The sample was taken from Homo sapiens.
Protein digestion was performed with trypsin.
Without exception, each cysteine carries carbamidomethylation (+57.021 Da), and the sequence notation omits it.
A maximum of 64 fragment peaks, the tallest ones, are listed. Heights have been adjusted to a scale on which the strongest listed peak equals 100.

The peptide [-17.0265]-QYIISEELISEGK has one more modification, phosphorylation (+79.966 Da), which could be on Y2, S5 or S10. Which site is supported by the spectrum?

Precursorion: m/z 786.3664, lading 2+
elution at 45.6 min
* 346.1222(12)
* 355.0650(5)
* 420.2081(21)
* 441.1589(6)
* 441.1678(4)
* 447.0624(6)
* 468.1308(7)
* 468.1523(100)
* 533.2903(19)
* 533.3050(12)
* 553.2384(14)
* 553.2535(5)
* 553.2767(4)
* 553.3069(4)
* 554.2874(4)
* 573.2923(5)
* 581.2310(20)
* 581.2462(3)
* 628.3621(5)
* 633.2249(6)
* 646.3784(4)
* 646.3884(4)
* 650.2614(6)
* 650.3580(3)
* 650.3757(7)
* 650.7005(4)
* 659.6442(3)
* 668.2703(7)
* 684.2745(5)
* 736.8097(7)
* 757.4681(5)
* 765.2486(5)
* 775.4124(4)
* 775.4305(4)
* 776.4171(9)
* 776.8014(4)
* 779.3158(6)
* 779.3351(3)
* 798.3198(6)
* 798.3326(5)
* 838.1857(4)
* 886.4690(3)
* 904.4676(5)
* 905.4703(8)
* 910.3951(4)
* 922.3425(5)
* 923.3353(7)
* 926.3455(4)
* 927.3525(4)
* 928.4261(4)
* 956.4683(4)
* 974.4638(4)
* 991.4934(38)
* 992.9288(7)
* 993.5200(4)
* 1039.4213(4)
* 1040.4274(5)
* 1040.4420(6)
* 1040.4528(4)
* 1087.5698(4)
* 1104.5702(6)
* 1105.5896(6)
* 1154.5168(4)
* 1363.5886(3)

The peptide is [-17.0265]-QY[+79.9663]IISEELISEGK; the site is Y2. When tested against b3+ at 468.1523, b4+ at 581.2310 and y9+ at 991.4934, the placement at Y2 holds and the placement at S5 does not. The ion evidence from y4+ at 420.2081, b3+ at 468.1523 and y9+ at 991.4934 matches a modified Y2 and not a modification on S10.

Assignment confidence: secure, 99%
Assigned peaks:
ion	m/z
y4+	420.21
y5+ +I	533.29
y6+ +L	646.38
y7+ +E	775.41
y8+ +E	904.47
y9+ +S	991.49
y10+ +I	1104.57
b2+ +[-17.0265]-QY[+79.9663]	355.07
b3+ +I	468.15
b4+ +I	581.23
b5+ +S	668.27
b7+ +EE	926.35
b8+ +L	1039.42
y6-H2O+	628.36
y8-H2O+	886.47
y9-NH3+	974.46
y10-NH3+	1087.57
b5-H2O+	650.26
b6-H2O+	779.32
a4+	553.24
internal SEE	346.12
b7+ 13C	927.35
b8+ 13C	1040.43